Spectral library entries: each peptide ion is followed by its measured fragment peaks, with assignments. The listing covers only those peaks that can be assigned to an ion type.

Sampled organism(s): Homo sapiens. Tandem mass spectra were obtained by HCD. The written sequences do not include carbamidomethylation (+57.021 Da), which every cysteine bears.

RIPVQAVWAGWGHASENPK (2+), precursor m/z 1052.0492
1745.905	0.22 [b16]
1458.787	0.24 [b13]
1339.619	0.19 [y12]
1321.721	0.23 [b12]
1264.702	0.19 [b11]
1082.506	0.15 [y10]
1043.537	0.61 [precursor-NH3++]
1043.051	0.49 [precursor-H2O++]
1021.600	0.20 [b9]
950.554	0.17 [b8]
930.470	1.00 [b17++]
921.960	0.12 [b17-NH3++]
873.456	0.20 [b16++]
839.400	0.17 [y8]
808.925	0.15 [b15++]
765.406	0.29 [b14++]
764.475	0.24 [b7]
736.485	0.13 [a7]
729.892	0.14 [b13++]
645.322	0.18 [y6]
574.284	0.17 [y5]
358.209	0.20 [y3]
270.192	0.15 [b2]
244.165	0.23 [y2]
Match confidence: 99%

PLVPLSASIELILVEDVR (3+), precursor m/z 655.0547
1233.750	0.06 [b12]
1120.663	0.31 [b11]
1102.652	0.06 [b11-H2O]
1085.624	0.08 [y9]
1007.578	0.42 [b10]
989.567	0.04 [b10-H2O]
956.579	0.11 [y8]
924.542	0.07 [y17-H2O++]
878.537	0.05 [b9]
843.494	0.32 [y7]
765.452	0.09 [b8]
747.441	0.12 [b8-H2O]
730.410	0.86 [y6]
712.403	0.03 [y6-H2O]
678.419	0.06 [b7]
617.323	1.00 [y5]
607.383	0.05 [b6]
520.349	0.06 [b5]
518.258	0.45 [y4]
389.215	0.21 [y3]
330.166	0.03 [int SIE]
310.213	0.33 [b3]
274.188	0.85 [y2]
243.134	0.06 [int IE]
227.176	0.06 [int LI]
213.160	0.04 [int LV]
211.144	0.23 [b2]
199.181	0.08 [int LI-CO]
185.165	0.04 [int LV-CO]
183.149	0.08 [a2]
175.119	0.13 [y1]
Match confidence: 99%

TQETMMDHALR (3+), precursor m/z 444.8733
873.409	0.29 [y7]
742.368	0.69 [y6]
611.327	0.72 [y5]
607.769	0.15 [y10-NH3++]
552.255	0.13 [y9++]
543.248	0.33 [y9-H2O++]
496.300	0.88 [y4]
487.731	0.12 [y8++]
437.209	0.12 [y7++]
371.687	0.08 [y6++]
359.241	0.55 [y3]
359.155	0.09 [b3]
342.129	0.14 [b3-NH3]
288.204	0.29 [y2]
233.096	0.11 [int TM]
231.097	0.10 [int ET]
230.114	1.00 [b2]
213.088	0.27 [b2-NH3]
212.103	0.30 [b2-H2O]
205.101	0.16 [int TM-CO]
203.103	0.08 [int ET-CO]
175.119	0.35 [y1]
110.072	0.10 [imm H]
Match confidence: 99%